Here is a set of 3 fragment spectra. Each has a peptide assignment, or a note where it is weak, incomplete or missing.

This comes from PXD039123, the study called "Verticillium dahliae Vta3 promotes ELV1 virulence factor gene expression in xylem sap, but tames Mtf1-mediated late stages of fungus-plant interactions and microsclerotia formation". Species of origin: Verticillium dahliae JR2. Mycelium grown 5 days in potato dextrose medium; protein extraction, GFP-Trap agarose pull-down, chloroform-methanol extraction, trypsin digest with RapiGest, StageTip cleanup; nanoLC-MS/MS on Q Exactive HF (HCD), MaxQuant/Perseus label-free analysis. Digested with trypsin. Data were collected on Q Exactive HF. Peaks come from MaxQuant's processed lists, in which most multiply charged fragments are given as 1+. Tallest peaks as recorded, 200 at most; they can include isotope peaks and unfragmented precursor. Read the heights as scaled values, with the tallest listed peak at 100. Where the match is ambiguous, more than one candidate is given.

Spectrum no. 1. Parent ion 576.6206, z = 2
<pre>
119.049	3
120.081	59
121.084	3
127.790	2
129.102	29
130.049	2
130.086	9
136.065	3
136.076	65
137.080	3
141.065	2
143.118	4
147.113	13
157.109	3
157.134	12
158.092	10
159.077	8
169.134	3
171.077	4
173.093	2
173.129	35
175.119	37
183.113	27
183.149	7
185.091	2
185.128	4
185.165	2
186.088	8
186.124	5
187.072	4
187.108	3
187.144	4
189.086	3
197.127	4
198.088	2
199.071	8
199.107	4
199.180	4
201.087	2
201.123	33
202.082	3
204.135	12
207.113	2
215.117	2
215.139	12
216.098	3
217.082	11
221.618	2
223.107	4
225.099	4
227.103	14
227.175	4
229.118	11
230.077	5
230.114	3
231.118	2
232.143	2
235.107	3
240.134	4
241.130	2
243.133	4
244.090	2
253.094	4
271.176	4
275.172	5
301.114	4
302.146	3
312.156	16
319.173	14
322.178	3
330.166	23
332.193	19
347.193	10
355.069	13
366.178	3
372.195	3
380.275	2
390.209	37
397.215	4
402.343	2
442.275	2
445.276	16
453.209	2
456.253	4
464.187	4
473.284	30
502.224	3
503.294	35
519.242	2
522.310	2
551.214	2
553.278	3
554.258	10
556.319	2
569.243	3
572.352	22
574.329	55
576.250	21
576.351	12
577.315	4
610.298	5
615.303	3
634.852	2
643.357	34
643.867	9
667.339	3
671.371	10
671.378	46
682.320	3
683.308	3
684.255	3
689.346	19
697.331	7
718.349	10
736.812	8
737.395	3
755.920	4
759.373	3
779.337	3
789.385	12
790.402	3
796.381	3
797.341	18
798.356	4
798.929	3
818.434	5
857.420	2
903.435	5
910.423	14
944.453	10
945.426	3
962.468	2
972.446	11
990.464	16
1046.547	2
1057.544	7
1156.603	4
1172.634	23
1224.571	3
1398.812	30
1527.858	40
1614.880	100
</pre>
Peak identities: no ion series assigned
Candidate: unknown

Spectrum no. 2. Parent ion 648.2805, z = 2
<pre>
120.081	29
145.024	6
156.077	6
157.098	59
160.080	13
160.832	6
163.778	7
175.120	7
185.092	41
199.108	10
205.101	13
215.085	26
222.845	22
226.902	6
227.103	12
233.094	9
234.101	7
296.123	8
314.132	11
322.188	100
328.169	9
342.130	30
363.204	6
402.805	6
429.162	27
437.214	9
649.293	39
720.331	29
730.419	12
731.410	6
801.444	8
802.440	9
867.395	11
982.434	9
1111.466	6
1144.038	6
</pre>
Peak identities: y1 at 175.12 | y2 at 322.19 | y3 at 437.21 | y6 at 720.33 | y7 at 867.40 | y8 at 982.43 | y9 at 1111.47 | b2 at 185.09 | b3 at 314.13 | b4 at 429.16 | b3-H2O at 296.12 | a2 at 157.10 | int. PE-CO at 199.11 | int. PE at 227.10 | int. PED at 342.13 | imm. F at 120.08
Candidate: SPEDFAPDDFR (confidence 0.98)

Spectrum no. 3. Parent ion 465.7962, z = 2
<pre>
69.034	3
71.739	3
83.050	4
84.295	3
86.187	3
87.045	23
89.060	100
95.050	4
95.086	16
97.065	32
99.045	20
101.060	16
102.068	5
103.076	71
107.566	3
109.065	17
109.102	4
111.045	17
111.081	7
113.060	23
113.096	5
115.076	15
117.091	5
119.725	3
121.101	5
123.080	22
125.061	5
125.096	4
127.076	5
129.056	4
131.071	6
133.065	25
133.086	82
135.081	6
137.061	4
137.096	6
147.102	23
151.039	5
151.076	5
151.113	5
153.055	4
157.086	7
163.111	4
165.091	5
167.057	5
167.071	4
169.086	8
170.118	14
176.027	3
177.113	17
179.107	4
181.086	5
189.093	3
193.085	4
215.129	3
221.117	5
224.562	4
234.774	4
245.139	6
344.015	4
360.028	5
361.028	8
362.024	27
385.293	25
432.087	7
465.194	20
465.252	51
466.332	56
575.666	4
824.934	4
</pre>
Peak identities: no ion series assigned
Candidate: no reliable match